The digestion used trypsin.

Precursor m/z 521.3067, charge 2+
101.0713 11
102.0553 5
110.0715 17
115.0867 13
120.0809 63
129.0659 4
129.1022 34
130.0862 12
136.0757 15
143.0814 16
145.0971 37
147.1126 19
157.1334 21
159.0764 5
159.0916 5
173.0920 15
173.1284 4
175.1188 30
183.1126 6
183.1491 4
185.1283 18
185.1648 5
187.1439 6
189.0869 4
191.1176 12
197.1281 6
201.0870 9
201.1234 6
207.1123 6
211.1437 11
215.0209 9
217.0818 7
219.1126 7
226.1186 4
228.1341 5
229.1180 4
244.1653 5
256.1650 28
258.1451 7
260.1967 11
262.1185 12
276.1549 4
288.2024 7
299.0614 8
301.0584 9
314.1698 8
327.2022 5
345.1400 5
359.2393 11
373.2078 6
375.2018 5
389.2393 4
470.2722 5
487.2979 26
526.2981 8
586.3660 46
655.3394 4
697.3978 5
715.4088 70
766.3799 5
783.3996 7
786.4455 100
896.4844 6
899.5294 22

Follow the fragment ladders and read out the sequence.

The precursor sits at m/z 521.3067 with charge 2+, so the neutral mass is 1040.599 Da.

Reading the y ions from the C-terminus, with water plus a proton (19.018) as the start:
y1 175.1188: +156.1010 = R
y2 288.2024: +113.0836 = L/I
y3 359.2393: +71.0369 = A
y4 487.2979: +128.0586 = Q
y5 586.3660: +99.0681 = V
y6 715.4088: +129.0428 = E
y7 786.4455: +71.0367 = A
y8 899.5294: +113.0839 = L/I
Gap from the last y ion to MH+: 142.08 = tentatively A + A

The b ladder begins at 1.007 (a proton) and is read from the N-terminus:
b2 143.0814: +142.0741 = tentatively A + A
b3 256.1650: +113.0836 = L/I
b4 327.2022: +71.0372 = A

So far the sequence reads {142.0741}LAEVQALR, with masses in place of the unread parts. Any L could be I.

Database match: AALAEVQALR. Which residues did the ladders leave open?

- AA: calculated 142.074, observed 142.0741
Its calculated mass is 1040.598 Da, and the precursor gives 1040.599.

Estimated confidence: secure
Matched peaks: y7 at 786.4455, y6 at 715.4088, y5 at 586.3660, y1 at 175.1188, b3 at 256.1650, y4 at 487.2979, y8 at 899.5294, internal AL-CO at 157.1334, internal AL at 185.1283, b2 at 143.0814, internal AE-CO at 173.0920, a2 at 115.0867, Imm-Q at 101.0713, y3 at 359.2393, internal AE at 201.0870, internal LAE at 314.1698, y2 at 288.2024, internal EV-CO at 201.1234, Imm-E at 102.0553, y6-H2O at 697.3978, y4-NH3 at 470.2722, b4 at 327.2022, internal VQ at 228.1341, internal EV at 229.1180